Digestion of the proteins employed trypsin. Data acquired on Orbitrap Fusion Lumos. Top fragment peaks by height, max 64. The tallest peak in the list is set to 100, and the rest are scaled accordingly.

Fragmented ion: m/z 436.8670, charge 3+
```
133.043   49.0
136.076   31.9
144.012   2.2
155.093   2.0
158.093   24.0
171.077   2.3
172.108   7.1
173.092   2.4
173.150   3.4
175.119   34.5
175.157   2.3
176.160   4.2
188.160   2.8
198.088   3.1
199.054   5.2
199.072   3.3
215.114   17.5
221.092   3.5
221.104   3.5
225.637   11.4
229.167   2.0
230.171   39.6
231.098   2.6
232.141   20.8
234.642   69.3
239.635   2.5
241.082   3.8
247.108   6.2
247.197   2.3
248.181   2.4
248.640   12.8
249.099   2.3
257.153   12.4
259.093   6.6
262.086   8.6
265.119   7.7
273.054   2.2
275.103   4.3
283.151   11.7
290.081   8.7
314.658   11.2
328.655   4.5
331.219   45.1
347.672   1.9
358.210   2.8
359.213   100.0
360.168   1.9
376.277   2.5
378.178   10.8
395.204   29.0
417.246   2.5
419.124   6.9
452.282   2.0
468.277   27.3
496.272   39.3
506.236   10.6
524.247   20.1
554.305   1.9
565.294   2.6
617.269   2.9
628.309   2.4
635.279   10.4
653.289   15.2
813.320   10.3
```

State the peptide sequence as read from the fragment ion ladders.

For precursor m/z 436.8670 and charge 3+: neutral mass 1307.579 Da.

Reading from the C-terminal end, the y series starts at water plus a proton (19.018):
y1 175.119: +156.101 = R
y2 232.141: +57.022 = G
y3 395.204: +163.063 = Y
y4 524.247: +129.043 = E
y5 653.289: +129.042 = E
y6 813.320: +160.031 = C(+57.02)
The gap from the last y ion to the whole peptide (MH+) is 495.27, which corresponds to a gap (could be E + H, after taking off the terminal +229.16, in either order)

Series: b; read from: N-terminus; start: a proton (1.007):
b1 359.213: +358.206 = E with the terminal +229.16
b2 496.272: +137.059 = H

The matched sequence, [+229.1629]-EHC[+57.0215]EEYGR, has a theoretical mass of 1307.577 Da.

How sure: 99%
Fragment matches:
b1 359.213
imm(C(cam)) 133.043
a1 331.219
tag ion 230.171
b2 496.272
y1 175.119
imm(Y) 136.076
y3 395.204
a2 468.277
y1-NH3 158.093
y2 232.141
y4 524.247
y2-NH3 215.114
y5 653.289
b2²⁺ 248.640
y3-NH3 378.178
y4-H2O 506.236
y5-H2O 635.279
y6 813.320
internal C[+57.0215]E 290.081
internal C[+57.0215]E-CO 262.086
internal C[+57.0215]EE 419.124
internal EE 259.093
b3²⁺ 328.655
internal EE-H2O 241.082
internal YG 221.092
internal EE-CO 231.098
b2-H2O²⁺ 239.635
a3 628.309